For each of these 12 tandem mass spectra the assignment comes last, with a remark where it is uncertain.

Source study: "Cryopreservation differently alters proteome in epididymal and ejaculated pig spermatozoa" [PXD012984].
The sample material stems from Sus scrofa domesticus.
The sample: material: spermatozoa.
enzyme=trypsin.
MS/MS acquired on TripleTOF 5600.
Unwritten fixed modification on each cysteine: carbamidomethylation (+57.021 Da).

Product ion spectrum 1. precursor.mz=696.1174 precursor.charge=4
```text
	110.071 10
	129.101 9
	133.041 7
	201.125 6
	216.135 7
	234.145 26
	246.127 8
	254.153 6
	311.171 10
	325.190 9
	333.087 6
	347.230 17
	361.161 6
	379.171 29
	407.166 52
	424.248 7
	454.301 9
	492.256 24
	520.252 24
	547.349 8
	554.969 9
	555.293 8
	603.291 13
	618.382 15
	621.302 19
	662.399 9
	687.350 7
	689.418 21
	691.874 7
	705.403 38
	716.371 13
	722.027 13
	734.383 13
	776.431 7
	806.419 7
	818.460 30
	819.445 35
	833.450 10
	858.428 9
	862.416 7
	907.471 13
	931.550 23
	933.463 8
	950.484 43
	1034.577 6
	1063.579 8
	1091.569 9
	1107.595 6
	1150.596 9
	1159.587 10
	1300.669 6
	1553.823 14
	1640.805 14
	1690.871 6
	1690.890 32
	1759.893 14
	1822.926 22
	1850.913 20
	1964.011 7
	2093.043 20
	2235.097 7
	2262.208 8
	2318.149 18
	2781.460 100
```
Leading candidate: (pyro)-QGTHITIVSHSRPVGHCLEAATVLSK (confidence 99%)
Modified residues: cyclisation to pyroglutamate on the N-terminus
Elemental formula: C120H197N37O37S
Ions assigned: {"Imm-H": 110.071, "y1-H2O": 129.101, "int. TV": 201.125, "y2-H2O": 216.135, "y2": 234.145, "y3": 347.230, "a4": 379.171, "b4": 407.166, "a5": 492.256, "b5": 520.252, "y5": 547.349, "b6-H2O": 603.291, "y6": 618.382, "b6": 621.302, "y7": 689.418, "b7-H2O": 716.371, "b20+++": 722.027, "b7": 734.383, "y8": 818.460, "y15++": 819.445, "b8": 833.450, "y9": 931.550, "y10": 1091.569, "b22-H2O++": 1159.587, "b12": 1300.669, "b15": 1553.823, "b16": 1690.871, "b17": 1850.913, "b18": 1964.011, "b19": 2093.043, "b21": 2235.097, "y21": 2262.208, "b22-H2O": 2318.149, "parent": 2781.460}

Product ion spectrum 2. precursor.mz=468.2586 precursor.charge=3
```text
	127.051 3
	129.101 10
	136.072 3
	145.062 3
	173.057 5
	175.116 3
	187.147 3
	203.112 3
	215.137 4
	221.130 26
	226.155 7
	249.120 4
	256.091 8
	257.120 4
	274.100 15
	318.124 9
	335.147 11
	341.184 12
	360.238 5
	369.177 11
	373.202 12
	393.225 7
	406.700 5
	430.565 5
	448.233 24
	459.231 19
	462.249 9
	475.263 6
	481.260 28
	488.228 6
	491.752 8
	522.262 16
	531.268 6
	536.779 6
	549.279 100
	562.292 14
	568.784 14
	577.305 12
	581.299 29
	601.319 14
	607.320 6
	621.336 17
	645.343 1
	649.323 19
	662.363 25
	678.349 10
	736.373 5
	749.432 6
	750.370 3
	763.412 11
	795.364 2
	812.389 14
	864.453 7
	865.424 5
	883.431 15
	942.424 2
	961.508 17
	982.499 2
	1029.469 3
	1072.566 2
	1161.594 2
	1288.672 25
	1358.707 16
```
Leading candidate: LKAEPDKVEAFR (confidence 90%)
Modified residues: none
Elemental formula: C63H103N17O19
Ions assigned: {"y1": 175.116, "int. PDK": 341.184, "y3": 393.225, "y11+++": 430.565, "y8++": 481.260, "y4": 522.262, "y9-H2O++": 536.779, "y10++": 581.299, "y5": 621.336, "y11++": 645.343, "y6": 749.432, "y7": 864.453, "y8": 961.508, "y10": 1161.594}

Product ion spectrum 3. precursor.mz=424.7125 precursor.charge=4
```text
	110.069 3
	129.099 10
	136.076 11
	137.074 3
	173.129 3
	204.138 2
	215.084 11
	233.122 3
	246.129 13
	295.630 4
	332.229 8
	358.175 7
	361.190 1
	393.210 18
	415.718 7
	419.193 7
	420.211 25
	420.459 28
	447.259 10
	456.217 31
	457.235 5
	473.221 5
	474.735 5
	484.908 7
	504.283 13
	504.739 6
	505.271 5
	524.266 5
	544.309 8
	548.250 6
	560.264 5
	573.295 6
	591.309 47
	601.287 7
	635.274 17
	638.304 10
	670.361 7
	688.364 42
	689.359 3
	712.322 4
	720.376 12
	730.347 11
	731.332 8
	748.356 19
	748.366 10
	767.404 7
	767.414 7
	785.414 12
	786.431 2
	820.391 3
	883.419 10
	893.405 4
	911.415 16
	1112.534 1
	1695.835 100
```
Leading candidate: CLHHSIYPPSGDKGK (confidence 99%)
Modified residues: only the fixed ones
Elemental formula: C74H114N22O22S
Ions assigned: {"Imm-H": 110.069, "Imm-Y": 136.076, "y2": 204.138, "a2": 246.129, "y3": 332.229, "int. YPP": 358.175, "y8++": 393.210, "parent-H2O++++": 420.211, "parent-NH3++++": 420.459, "y4": 447.259, "b7++": 456.217, "y9++": 474.735, "y5": 504.283, "b8++": 504.739, "b4": 548.250, "y6-H2O": 573.295, "y6": 591.309, "b5": 635.274, "y7-H2O": 670.361, "y7": 688.364, "b6-H2O": 730.347, "b6": 748.356, "y8-H2O": 767.404, "y8": 785.414, "a7": 883.419, "b7-H2O": 893.405, "b7": 911.415, "parent": 1695.835}

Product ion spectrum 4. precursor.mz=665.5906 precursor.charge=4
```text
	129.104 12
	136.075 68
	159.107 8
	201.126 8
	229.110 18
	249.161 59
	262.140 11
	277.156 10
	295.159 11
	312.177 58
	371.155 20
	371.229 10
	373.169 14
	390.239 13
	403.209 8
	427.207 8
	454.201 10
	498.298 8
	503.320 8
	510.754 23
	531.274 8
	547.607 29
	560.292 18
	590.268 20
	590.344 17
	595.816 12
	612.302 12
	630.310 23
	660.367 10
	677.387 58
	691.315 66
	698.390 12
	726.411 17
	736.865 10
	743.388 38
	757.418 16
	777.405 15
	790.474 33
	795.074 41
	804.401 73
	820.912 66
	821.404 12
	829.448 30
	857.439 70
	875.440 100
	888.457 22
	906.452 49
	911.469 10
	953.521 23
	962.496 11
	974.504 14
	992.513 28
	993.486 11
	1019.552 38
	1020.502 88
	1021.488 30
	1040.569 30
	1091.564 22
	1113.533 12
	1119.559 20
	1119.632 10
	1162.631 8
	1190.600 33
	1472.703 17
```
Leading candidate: YLSGLDKEIPASDTESYLSSLKDK (confidence 99%)
Modified residues: none
Elemental formula: C117H187N27O43
Ions assigned: {"y1-H2O": 129.104, "Imm-Y": 136.075, "a2": 249.161, "y2": 262.140, "b2": 277.156, "int. PASD": 371.155, "int. KEI": 371.229, "y3": 390.239, "y4": 503.320, "y15+++": 547.607, "y5": 590.344, "y6-NH3": 660.367, "y6": 677.387, "y13++": 736.865, "b7": 777.405, "y7": 790.474, "y22+++": 795.074, "y15++": 820.912, "b8-H2O": 888.457, "b8": 906.452, "y8": 953.521, "b9": 1019.552, "y9": 1040.569, "b22-H2O++": 1190.600, "y13": 1472.703}

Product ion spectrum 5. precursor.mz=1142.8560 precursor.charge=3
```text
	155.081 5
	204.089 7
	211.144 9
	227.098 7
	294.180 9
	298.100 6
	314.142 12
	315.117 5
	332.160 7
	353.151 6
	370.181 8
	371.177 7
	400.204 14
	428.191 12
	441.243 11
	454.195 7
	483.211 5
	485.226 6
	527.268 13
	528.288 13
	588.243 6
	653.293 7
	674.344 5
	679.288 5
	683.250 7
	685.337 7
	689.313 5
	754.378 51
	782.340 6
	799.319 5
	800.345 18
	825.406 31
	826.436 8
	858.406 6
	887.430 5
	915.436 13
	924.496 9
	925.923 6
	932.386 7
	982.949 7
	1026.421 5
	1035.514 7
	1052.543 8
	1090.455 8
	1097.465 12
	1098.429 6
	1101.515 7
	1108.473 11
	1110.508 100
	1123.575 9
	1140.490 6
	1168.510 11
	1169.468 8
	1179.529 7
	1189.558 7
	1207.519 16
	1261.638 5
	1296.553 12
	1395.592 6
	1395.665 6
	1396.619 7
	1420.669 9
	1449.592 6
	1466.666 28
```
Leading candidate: YEGPSFCGPLVPGTGGPFADCHAQVAPESFFK (confidence 90%)
Modified residues: only the fixed ones
Elemental formula: C156H220N38O46S2
Ions assigned: {"int. GP": 155.081, "int. PL": 211.144, "y2": 294.180, "int. PSF": 332.160, "int. CGPL": 428.191, "y3": 441.243, "y4": 528.288, "y6": 754.378, "y7": 825.406, "y8": 924.496, "y16++": 925.923, "y18++": 982.949, "y9-NH3": 1035.514, "y9": 1052.543, "b10-H2O": 1090.455, "y21-H2O++": 1101.515, "b10": 1108.473, "y21++": 1110.508, "y10": 1123.575, "b11-H2O": 1189.558, "y12": 1420.669}

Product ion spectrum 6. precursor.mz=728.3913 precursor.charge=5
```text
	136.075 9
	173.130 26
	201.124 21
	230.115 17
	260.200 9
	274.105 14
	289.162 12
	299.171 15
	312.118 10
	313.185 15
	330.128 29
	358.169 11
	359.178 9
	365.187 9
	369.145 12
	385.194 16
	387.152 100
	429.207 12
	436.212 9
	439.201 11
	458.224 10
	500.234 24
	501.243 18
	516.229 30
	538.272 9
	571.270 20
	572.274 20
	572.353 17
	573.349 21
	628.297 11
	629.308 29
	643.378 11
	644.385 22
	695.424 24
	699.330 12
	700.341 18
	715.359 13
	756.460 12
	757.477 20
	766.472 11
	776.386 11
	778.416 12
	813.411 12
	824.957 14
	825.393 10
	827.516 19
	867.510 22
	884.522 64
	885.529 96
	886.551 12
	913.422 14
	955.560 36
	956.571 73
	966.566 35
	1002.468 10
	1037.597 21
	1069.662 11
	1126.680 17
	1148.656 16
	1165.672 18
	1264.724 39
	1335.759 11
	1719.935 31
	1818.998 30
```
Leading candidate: SLEDALSQSAYITQQAIVAQNAAVQAVTAHANILK (confidence 90%)
Modified residues: none
Elemental formula: C158H261N45O53
Ions assigned: {"Imm-Y": 136.075, "a2": 173.130, "b2": 201.124, "y2": 260.200, "int. VAQ": 299.171, "int. QAI": 313.185, "int. TQQ": 358.169, "int. TQQA": 429.207, "b5": 516.229, "b6": 629.308, "y6": 695.424, "y7": 766.472, "y16++": 824.957, "y8": 867.510, "b9-H2O": 913.422, "y9": 966.566, "b10": 1002.468, "y10": 1037.597, "y11-NH3": 1148.656, "y11": 1165.672, "y12": 1264.724, "y13": 1335.759, "y17": 1719.935, "y18": 1818.998}

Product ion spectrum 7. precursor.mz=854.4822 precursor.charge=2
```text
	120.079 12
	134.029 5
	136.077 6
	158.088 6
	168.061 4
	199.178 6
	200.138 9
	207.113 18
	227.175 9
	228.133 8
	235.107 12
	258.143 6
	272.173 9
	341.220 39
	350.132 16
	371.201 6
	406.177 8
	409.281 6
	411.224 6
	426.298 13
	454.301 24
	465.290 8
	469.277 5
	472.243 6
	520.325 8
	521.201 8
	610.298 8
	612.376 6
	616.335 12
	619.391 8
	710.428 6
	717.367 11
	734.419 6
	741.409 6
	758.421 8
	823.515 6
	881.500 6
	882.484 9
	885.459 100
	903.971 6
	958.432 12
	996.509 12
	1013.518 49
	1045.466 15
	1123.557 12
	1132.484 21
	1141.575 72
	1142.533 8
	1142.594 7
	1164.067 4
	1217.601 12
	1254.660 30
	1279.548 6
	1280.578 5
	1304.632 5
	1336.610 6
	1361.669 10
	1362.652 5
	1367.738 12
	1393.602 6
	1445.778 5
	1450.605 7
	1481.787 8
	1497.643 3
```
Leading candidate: LINLLQQPATSWAPR (confidence 99%)
Modified residues: none
Elemental formula: C78H126N22O21
Ions assigned: {"a2": 199.178, "int. IN-CO": 200.138, "b2": 227.175, "int. IN": 228.133, "y2": 272.173, "b3": 341.220, "b4": 454.301, "int. NLLQ": 469.277, "y6": 717.367, "b7": 823.515, "y8": 885.459, "y9": 1013.518, "y10-H2O": 1123.557, "y10": 1141.575, "y11": 1254.660, "y12": 1367.738, "y13": 1481.787}

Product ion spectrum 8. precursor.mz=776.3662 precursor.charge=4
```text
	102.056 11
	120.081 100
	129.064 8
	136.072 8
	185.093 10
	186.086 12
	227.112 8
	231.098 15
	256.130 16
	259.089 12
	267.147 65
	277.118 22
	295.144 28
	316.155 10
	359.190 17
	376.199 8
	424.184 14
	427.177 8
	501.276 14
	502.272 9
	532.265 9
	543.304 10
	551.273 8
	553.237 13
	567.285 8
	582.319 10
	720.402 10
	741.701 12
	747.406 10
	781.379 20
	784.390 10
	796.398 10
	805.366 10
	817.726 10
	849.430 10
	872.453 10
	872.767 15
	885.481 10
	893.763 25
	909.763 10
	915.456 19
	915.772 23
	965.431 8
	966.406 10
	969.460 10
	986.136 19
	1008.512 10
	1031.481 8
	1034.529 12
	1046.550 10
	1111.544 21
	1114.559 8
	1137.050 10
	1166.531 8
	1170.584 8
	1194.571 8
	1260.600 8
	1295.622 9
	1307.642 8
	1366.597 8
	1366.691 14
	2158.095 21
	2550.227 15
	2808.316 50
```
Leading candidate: FFEEVNDPAKNDM(ox)LERVEETTM(ox)QGLK (confidence 60%) or something unlisted (confidence 40%)
Ions assigned: {"Imm-E": 102.056, "Imm-F": 120.081, "a2": 267.147, "b2": 295.144, "b3": 424.184, "b4": 553.237, "y10-H2O++": 567.285, "y21+++": 817.726, "y23+++": 893.763, "y19++": 1111.544, "y19-CH4SO": 2158.095, "y22": 2550.227, "y24": 2808.316}

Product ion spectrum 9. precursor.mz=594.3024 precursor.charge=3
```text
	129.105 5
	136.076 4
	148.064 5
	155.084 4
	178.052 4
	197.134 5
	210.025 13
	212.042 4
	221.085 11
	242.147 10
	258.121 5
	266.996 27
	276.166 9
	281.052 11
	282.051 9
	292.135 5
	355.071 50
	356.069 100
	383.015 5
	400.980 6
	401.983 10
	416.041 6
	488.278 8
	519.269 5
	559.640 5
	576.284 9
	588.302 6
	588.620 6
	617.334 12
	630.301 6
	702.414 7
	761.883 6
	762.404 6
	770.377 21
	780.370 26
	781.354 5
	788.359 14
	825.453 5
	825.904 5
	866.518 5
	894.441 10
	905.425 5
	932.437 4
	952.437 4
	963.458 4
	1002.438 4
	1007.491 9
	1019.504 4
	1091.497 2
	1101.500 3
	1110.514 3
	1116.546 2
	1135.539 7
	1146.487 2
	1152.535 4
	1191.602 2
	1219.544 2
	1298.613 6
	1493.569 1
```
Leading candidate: LQLQYQNITCEKDK (confidence 90%)
Modified residues: only the fixed ones
Elemental formula: C76H125N21O26S
Ions assigned: {"Imm-Y": 136.076, "b2": 242.147, "y4": 519.269, "parent-H2O+++": 588.302, "parent-NH3+++": 588.620, "y12++": 770.377, "y6": 780.370, "y13-NH3++": 825.904, "y8": 1007.491, "y9": 1135.539, "y10": 1298.613}

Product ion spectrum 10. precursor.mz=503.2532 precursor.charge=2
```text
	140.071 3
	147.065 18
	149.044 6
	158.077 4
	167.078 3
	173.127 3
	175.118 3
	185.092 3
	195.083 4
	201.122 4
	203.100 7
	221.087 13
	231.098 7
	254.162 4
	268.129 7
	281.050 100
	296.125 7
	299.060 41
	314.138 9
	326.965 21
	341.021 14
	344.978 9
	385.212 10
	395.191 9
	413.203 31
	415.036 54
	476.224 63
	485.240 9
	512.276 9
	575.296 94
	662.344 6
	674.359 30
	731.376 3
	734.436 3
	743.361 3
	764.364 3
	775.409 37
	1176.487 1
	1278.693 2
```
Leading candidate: ETTVVWDR (confidence 99%)
Modified residues: none
Elemental formula: C44H68N12O15
Ions assigned: {"int. TV-CO": 173.127, "y1": 175.118, "int. TV": 201.122, "a2": 203.100, "b2": 231.098, "b3-H2O": 314.138, "b4-H2O": 413.203, "y3": 476.224, "b5-H2O": 512.276, "y4": 575.296, "y5": 674.359, "y6": 775.409}

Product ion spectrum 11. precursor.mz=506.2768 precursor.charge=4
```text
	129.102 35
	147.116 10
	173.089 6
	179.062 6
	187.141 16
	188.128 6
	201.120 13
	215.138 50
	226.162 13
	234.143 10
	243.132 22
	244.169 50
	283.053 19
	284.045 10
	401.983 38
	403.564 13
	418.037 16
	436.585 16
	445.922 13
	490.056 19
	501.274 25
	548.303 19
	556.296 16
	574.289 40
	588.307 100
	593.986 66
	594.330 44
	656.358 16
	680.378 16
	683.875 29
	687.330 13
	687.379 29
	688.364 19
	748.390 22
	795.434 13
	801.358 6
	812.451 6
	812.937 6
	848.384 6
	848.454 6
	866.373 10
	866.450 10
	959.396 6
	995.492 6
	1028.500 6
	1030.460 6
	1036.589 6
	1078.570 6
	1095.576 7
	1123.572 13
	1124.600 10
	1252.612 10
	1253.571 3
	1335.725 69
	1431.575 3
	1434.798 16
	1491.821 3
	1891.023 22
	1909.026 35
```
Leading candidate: LEGVKEPERTPVVSQEPK (confidence 99%)
Modified residues: none
Elemental formula: C88H148N24O30
Ions assigned: {"y1-H2O": 129.102, "y1": 147.116, "a2": 215.138, "b2": 243.132, "y2": 244.169, "b12+++": 445.922, "y4": 501.274, "y5": 588.307, "y16+++": 593.986, "b6": 656.358, "int. PERTPV": 680.378, "y12++": 683.875, "y6": 687.379, "y13++": 748.390, "y14++": 812.451, "y8-NH3": 866.450, "b12": 1335.725, "b13": 1434.798, "y17-H2O": 1891.023, "y17": 1909.026}

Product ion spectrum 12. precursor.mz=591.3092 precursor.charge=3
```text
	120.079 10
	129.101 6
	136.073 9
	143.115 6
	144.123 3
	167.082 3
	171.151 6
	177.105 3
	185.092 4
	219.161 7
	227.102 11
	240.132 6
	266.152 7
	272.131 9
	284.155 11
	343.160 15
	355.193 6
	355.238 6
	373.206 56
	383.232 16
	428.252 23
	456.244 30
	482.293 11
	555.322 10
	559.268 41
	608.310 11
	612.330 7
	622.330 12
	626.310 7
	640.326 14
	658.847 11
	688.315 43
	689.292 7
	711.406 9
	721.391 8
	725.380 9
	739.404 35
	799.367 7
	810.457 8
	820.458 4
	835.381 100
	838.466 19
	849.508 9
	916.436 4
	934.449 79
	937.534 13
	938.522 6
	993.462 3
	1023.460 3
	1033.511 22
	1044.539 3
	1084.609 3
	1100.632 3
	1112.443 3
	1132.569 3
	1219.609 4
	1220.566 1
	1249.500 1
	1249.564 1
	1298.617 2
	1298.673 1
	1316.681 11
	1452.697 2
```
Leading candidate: VGDAIPSVVVFEGEPEK (confidence 99%)
Modified residues: none
Elemental formula: C80H126N18O27
Ions assigned: {"Imm-F": 120.079, "a2": 129.101, "int. PS-H2O": 167.082, "int. PS": 185.092, "int. EP": 227.102, "b4": 343.160, "y3-H2O": 355.193, "y3": 373.206, "a5": 428.252, "b5": 456.244, "int. PSVVV": 482.293, "y5": 559.268, "a7": 612.330, "b7-H2O": 622.330, "b7": 640.326, "y12++": 658.847, "y6": 688.315, "a8": 711.406, "b8-H2O": 721.391, "b8": 739.404, "b9-H2O": 820.458, "y7": 835.381, "b9": 838.466, "y8-H2O": 916.436, "y8": 934.449, "b10": 937.534, "y9": 1033.511, "b11": 1084.609, "y10": 1132.569, "y11": 1219.609, "y12-H2O": 1298.673, "y12": 1316.681}